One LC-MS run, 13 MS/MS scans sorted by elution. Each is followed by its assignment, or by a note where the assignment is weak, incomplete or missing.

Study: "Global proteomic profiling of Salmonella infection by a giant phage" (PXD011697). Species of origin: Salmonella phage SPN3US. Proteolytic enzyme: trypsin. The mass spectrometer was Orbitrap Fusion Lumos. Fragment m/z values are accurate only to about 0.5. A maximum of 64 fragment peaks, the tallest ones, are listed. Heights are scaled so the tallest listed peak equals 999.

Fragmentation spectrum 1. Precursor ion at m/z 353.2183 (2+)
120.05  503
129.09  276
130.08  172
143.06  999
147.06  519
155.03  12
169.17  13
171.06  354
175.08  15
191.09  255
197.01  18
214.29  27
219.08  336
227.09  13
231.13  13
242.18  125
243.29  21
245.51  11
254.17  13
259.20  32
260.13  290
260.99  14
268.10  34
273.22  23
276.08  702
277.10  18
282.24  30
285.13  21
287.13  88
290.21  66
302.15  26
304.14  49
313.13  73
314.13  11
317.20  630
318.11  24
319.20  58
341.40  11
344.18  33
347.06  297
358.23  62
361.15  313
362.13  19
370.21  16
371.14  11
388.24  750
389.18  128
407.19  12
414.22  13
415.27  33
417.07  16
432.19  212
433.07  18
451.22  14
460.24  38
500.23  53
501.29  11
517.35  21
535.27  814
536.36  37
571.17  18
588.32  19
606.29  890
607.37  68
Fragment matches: [(120.05, "imm. F"), (129.09, "y1-H2O"), (143.06, "a2"), (147.06, "y1"), (171.06, "b2"), (242.18, "y2-H2O"), (260.13, "y2"), (268.10, "y5^2+"), (290.21, "a3"), (317.20, "y3"), (318.11, "b3"), (344.18, "precursor-H2O^2+"), (388.24, "y4"), (389.18, "b4"), (535.27, "y5"), (536.36, "y5 isotope"), (606.29, "y6"), (607.37, "y6 isotope")]
Sequence: VAFAGLK (confident)
Mods: none | Calculated monoisotopic mass: 704.4221 Da

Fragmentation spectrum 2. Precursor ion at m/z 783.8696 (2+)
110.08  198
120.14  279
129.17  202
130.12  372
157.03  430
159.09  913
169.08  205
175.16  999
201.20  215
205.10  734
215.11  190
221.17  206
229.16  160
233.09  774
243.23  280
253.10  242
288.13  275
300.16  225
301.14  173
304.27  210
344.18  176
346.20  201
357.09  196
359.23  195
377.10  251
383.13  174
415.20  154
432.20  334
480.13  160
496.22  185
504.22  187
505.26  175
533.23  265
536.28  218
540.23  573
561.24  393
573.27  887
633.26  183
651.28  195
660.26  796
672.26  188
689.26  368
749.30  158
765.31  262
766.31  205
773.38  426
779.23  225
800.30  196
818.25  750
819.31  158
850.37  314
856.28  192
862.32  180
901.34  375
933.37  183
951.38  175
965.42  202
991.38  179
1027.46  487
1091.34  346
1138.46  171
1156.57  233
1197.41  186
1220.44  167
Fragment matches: none made
Sequence: unassigned

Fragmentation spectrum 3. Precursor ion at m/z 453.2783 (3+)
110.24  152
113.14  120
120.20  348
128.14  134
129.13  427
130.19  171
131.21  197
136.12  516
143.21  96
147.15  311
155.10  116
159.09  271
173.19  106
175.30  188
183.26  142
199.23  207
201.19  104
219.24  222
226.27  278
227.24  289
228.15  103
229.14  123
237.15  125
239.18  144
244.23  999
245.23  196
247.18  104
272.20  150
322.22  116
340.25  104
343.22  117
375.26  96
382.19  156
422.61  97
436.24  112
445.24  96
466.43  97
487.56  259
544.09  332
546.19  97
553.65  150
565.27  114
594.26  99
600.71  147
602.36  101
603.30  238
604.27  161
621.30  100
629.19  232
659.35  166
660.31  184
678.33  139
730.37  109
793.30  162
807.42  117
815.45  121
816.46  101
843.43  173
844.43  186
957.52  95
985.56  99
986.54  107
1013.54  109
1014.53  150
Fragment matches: [(129.13, "y1-H2O"), (136.12, "imm. Y"), (147.15, "y1"), (159.09, "b2"), (226.27, "y2-H2O"), (244.23, "y2"), (272.20, "b3"), (343.22, "y3"), (487.56, "y8^2+"), (544.09, "y9^2+"), (600.71, "y10^2+"), (629.19, "y11^2+")]
Sequence: TGLIIRPTYVPK (probable)
Mods: none | Calculated monoisotopic mass: 1356.8129 Da

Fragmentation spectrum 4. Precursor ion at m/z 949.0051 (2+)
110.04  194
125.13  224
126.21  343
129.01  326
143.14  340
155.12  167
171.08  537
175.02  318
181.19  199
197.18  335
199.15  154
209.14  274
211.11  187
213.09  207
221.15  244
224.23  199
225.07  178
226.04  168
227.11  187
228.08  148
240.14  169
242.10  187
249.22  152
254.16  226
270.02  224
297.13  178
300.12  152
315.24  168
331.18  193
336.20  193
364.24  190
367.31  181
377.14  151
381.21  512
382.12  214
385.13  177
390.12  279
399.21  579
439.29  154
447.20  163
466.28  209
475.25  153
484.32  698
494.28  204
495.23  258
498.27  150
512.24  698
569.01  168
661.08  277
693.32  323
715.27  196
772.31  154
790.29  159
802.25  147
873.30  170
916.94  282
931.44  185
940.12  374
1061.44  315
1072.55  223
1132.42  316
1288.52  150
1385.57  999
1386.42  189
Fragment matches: none made
Sequence: unidentified

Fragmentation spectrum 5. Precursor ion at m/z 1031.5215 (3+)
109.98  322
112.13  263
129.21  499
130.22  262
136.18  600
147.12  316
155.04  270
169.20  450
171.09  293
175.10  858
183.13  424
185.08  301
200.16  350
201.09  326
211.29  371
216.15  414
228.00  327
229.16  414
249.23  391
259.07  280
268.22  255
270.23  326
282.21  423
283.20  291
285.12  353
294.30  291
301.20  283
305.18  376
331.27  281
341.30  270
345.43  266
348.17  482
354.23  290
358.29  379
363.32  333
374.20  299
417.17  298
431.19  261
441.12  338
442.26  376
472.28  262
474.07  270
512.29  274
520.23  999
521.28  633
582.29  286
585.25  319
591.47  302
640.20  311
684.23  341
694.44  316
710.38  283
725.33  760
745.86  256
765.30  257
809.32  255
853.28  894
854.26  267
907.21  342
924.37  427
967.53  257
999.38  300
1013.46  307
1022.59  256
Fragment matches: none made
Sequence: no confident match

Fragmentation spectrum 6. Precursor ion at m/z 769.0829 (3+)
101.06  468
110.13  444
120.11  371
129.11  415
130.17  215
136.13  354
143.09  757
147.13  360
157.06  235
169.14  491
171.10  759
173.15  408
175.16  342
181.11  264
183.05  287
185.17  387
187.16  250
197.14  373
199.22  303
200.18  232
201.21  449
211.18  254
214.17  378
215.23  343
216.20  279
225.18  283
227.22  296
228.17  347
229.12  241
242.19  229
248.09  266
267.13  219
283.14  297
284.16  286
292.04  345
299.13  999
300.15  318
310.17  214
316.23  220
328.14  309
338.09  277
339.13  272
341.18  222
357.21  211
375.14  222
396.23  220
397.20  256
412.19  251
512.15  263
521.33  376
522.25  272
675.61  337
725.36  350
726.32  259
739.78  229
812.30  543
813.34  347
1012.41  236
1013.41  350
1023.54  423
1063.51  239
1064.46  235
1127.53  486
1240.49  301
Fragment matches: none made
Sequence: none found

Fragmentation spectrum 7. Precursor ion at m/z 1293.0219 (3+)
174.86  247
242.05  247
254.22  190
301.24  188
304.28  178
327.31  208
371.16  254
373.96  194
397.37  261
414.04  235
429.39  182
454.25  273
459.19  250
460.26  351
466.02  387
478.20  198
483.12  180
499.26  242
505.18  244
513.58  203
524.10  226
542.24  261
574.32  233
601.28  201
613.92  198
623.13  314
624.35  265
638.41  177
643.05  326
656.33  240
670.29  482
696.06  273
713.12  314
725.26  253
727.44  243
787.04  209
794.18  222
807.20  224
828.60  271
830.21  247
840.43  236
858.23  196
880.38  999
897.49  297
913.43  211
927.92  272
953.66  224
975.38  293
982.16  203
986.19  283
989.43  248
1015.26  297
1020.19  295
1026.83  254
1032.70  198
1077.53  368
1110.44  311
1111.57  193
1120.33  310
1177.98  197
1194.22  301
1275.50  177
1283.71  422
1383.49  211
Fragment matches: none made
Sequence: unidentified

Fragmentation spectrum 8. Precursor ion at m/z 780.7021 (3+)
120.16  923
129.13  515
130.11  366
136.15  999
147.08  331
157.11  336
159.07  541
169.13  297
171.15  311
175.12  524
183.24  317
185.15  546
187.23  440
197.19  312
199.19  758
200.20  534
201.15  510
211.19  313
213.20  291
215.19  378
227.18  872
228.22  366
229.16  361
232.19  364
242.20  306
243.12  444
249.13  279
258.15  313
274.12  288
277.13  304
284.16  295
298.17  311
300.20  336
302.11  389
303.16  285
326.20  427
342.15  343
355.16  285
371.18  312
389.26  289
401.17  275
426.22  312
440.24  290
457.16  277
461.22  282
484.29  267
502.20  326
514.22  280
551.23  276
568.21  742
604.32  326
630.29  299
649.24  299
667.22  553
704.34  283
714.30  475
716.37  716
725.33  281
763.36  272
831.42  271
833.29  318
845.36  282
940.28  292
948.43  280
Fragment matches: [(120.16, "imm. F"), (129.13, "y1-H2O"), (147.08, "y1"), (159.07, "imm. W"), (183.24, "a2"), (211.19, "b2"), (298.17, "b3"), (484.29, "b4"), (604.32, "y5"), (763.36, "y13^2+"), (833.29, "y7"), (948.43, "y8")]
Sequence: IPSWMSLMFEGLDNDAETRK (probable)
Mods: none | Calculated monoisotopic mass: 2339.0926 Da

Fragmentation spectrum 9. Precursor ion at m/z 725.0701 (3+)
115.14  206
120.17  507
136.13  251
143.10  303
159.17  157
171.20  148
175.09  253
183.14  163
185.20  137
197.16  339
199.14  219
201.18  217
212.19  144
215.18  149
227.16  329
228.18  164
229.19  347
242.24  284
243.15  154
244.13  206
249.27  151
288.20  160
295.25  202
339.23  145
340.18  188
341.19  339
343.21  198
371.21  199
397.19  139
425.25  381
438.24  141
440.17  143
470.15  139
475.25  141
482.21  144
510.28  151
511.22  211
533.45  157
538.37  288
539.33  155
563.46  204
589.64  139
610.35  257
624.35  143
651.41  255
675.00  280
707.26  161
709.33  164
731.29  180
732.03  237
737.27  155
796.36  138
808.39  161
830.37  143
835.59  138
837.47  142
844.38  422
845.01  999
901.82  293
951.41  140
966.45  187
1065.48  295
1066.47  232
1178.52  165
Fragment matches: [(115.14, "a2"), (143.10, "b2"), (159.17, "imm. W"), (175.09, "y1"), (242.24, "b3"), (288.20, "y2"), (343.21, "a4"), (371.21, "b4"), (425.25, "y3"), (533.45, "y8^2+"), (538.37, "y4"), (651.41, "y5"), (675.00, "y11^2+"), (731.29, "y12^2+"), (796.36, "a8 or y13^2+"), (835.59, "y14-H2O^2+"), (837.47, "y6"), (844.38, "y14^2+"), (901.82, "y15^2+"), (951.41, "y7"), (1065.48, "y8"), (1066.47, "y8 isotope"), (1178.52, "y9")]
Sequence: AAVENPELGLINNWLLHIR with an M+1 precursor (probable)
Mods: none | Calculated monoisotopic mass: 2171.1851 Da

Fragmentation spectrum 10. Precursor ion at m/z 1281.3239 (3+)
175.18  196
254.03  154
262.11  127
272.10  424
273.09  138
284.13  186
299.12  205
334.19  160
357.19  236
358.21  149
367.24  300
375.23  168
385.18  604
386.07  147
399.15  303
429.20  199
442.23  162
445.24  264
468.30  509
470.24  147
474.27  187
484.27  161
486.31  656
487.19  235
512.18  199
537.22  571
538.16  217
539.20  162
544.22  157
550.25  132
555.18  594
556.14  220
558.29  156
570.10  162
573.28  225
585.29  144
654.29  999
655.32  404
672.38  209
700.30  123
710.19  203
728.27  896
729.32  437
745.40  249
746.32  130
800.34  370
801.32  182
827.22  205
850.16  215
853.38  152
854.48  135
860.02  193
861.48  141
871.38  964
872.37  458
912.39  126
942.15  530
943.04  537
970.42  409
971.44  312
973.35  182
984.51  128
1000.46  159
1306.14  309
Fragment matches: none made
Sequence: not identified

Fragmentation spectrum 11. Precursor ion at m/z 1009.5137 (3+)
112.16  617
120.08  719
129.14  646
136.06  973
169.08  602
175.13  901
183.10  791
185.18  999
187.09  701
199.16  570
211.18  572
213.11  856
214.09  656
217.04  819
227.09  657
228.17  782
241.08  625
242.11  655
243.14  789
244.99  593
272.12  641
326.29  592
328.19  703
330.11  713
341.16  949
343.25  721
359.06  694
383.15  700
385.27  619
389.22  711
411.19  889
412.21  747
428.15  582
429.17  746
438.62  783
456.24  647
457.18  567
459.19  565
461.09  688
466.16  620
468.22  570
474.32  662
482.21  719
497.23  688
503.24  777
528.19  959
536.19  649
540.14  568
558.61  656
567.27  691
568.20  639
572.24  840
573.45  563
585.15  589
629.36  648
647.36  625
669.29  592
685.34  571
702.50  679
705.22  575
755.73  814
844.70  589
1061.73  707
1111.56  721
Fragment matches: none made
Sequence: no confident match

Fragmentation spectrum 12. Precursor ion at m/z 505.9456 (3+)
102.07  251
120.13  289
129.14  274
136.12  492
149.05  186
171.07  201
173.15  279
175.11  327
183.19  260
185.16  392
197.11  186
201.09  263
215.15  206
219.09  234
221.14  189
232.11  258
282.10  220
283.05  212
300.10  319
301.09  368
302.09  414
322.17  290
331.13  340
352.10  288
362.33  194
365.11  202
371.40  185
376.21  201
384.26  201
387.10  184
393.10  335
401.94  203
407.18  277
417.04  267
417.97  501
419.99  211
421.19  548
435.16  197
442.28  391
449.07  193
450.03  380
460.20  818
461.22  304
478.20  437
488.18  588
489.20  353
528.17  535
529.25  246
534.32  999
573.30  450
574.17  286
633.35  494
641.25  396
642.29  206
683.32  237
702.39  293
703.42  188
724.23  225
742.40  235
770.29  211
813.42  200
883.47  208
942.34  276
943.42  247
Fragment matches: [(129.14, "a1"), (175.11, "y1"), (232.11, "y2"), (331.13, "y3"), (352.10, "y6^2+"), (387.10, "y7^2+"), (407.18, "b7^2+"), (460.20, "y4"), (461.22, "y4 isotope"), (528.17, "b4 or b9^2+"), (573.30, "y5"), (641.25, "b5"), (702.39, "y6"), (742.40, "b6"), (813.42, "b7")]
Sequence: RIEEITAEIEVGR with an M+1 precursor (probable)
Mods: none | Calculated monoisotopic mass: 1513.8100 Da

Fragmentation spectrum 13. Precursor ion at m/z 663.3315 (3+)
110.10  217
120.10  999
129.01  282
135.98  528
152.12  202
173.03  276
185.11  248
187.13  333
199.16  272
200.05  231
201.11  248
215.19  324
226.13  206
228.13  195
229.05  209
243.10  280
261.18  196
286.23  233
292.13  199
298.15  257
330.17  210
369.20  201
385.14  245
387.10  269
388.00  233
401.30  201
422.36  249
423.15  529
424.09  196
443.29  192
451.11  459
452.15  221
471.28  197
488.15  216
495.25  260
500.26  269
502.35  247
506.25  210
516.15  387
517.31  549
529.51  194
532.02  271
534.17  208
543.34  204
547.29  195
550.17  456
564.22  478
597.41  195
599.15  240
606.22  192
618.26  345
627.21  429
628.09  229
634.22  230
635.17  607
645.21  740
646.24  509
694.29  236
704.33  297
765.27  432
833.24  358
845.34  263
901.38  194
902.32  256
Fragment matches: none made
Sequence: not identified